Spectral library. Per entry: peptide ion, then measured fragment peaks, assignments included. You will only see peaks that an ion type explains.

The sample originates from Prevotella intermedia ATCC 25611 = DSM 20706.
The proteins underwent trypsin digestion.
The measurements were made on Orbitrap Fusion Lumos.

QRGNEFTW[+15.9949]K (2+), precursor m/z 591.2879
120.080 27 "Imm-F" | 129.102 96 "y1-H2O" | 130.086 56 "y1-NH3" | 147.112 100 "y1" |
331.176 96 "y2-H2O" | 349.186 46 "y2" | 582.288 45 "parent-H2O^2" | 582.777 76 "parent-NH3^2" |
585.274 84 "b5" | 732.342 71 "b6" | 805.394 44 "a7" | 815.378 68 "b7-H2O" |
833.388 80 "b7" | 1035.463 48 "b8"
Match confidence: 90%

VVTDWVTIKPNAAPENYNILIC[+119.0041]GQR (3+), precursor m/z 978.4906
136.075 29 "Imm-Y" | 159.091 38 "Imm-W" | 171.149 73 "a2" | 175.119 14 "y1" |
199.144 55 "b2" | 201.123 18 "int. VT" | 302.114 14 "int. DW" | 341.146 34 "int. PEN" |
354.178 26 "int. PNAA" | 360.199 15 "y3" | 403.160 25 "int. TDW" | 415.217 24 "b4" |
502.229 21 "int. VTDW" | 582.213 45 "y4" | 601.298 28 "b5" | 695.295 30 "y5" |
808.379 100 "y6" | 921.460 25 "y7" | 1010.498 16 "y17^2" | 1035.503 40 "y8" |
1117.551 18 "y19^2" | 1198.568 23 "y9" | 1312.617 26 "y10" | 1538.708 91 "y12" |
1891.879 32 "y16"
Match confidence: 90%